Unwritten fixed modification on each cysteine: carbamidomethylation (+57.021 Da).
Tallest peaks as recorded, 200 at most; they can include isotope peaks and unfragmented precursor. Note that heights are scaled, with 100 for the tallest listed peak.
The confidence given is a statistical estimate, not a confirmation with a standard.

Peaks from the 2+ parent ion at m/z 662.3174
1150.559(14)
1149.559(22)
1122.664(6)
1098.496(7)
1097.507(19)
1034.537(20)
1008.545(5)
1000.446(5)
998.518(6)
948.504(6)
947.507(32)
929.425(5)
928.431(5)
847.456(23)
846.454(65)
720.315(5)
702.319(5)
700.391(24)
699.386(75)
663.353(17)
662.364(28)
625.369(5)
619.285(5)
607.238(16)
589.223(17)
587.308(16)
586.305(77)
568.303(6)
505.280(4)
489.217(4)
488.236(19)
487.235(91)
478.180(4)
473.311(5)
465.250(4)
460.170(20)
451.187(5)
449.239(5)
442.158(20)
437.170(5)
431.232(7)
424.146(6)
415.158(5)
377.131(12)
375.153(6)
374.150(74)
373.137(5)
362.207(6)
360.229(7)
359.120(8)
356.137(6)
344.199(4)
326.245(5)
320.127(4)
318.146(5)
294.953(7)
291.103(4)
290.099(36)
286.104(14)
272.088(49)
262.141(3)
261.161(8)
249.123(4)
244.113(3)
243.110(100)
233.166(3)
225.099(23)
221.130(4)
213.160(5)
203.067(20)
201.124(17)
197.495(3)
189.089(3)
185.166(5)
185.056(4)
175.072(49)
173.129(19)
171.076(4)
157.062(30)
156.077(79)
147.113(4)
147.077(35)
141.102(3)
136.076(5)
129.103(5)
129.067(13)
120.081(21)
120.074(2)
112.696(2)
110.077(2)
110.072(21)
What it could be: {"SSDSTFLVLMSH": "very high"}
Modifications: none | Chemical formula: C57H90N14O20S | Mass error: +2.0 ppm | Share of listed intensity explained: 80% | Bond coverage: 10 of 11
What each peak is: y1 (156.077), y2 (243.110), y3 (374.150), y4 (487.235), y5 (586.305), y6 (699.386), y7 (846.454), y8 (947.507), y9 (1034.537), y10 (1149.559), b2 (175.072), b3 (290.099), b4 (377.131), b5 (478.180), y2-18 (225.099), y3-18 (356.137), y8-18^2 (465.250), b2-18 (157.062), b3-18 (272.088), b4-18 (359.120), b5-18 (460.170), b6-18 (607.238), b7-18 (720.315), a2 (147.077), int. ST-18 (171.076), int. SD-18 (185.056), int. LV-28 (185.166), int. ST (189.089), int. SD (203.067), int. LV (213.160), int. TF-28 (221.130), int. FL-28 (233.166), int. TF (249.123), int. FL (261.161), int. LVL (326.245), int. VLM (344.199), int. FLV (360.229), int. TFL (362.207), int. VLMS (431.232), int. STFL (449.239), int. DSTF (451.187), int. FLVL (473.311), H immonium (110.072), F immonium (120.081), y2 M+1 (244.113), b3 M+1 (291.103), y3 M+1 (375.153), y4 M+1 (488.236), y5 M+1 (587.308), y6 M+1 (700.391), y7 M+1 (847.456), y8 M+1 (948.504), y10 M+1 (1150.559)

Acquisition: The sample was taken from Homo sapiens. The fragmentation method was HCD.